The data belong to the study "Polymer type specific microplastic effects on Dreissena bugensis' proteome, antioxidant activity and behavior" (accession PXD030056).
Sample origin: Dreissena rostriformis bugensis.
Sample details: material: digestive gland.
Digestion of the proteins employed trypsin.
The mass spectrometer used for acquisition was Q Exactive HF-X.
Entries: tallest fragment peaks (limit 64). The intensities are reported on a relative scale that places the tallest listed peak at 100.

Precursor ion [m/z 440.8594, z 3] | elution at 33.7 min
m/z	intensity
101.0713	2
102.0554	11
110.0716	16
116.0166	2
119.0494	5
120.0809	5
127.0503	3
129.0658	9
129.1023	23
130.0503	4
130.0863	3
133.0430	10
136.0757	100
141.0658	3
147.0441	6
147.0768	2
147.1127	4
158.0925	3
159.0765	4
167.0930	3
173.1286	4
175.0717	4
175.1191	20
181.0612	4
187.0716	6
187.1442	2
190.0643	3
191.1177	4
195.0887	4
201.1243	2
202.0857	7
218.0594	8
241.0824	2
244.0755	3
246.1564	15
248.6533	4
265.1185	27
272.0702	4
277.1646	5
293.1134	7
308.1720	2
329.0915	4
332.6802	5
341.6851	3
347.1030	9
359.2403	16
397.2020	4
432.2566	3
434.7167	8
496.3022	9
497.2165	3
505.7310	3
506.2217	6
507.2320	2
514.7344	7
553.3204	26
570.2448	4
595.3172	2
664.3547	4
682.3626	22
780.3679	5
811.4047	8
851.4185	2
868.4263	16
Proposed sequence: YEC[Carbamidomethyl]GEEGHLAR
Chance of being right: 99%
PTMs: carbamidomethylation on C3; Formula: C54H81N17O20S; Precursor error: -0.1 ppm; Intensity explained: 76%; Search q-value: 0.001; Neutral mass: 1319.556 Da; Specificity: one end was not made by the enzyme
Interpreted peaks: 175.1191 (y1); 246.1564 (y2); 359.2403 (y3); 496.3022 (y4); 248.6533 (y4²⁺); 553.3204 (y5); 277.1646 (y5²⁺); 682.3626 (y6); 341.6851 (y6²⁺); 811.4047 (y7); 868.4263 (y8); 434.7167 (y8²⁺); 514.7344 (y9²⁺); 293.1134 (b2); 158.0925 (y1-NH3); 664.3547 (y6-H2O); 332.6802 (y6-H2O²⁺); 397.2020 (y7-H2O²⁺); 505.7310 (y9-H2O²⁺); 506.2217 (y9-NH3²⁺); 570.2448 (y10-H2O²⁺); 265.1185 (a2); 159.0765 (internal GE-CO); 167.0930 (internal GH-CO); 187.0716 (internal GE); 190.0643 (internal C[Carbamidomethyl]G-CO); 195.0887 (internal GH); 218.0594 (internal C[Carbamidomethyl]G); 308.1720 (internal GHL); 329.0915 (internal EC[Carbamidomethyl]G-H2O); 347.1030 (internal EC[Carbamidomethyl]G); 102.0554 (Imm-E); 110.0716 (Imm-H); 133.0430 (Imm-C(cam)); 136.0757 (Imm-Y)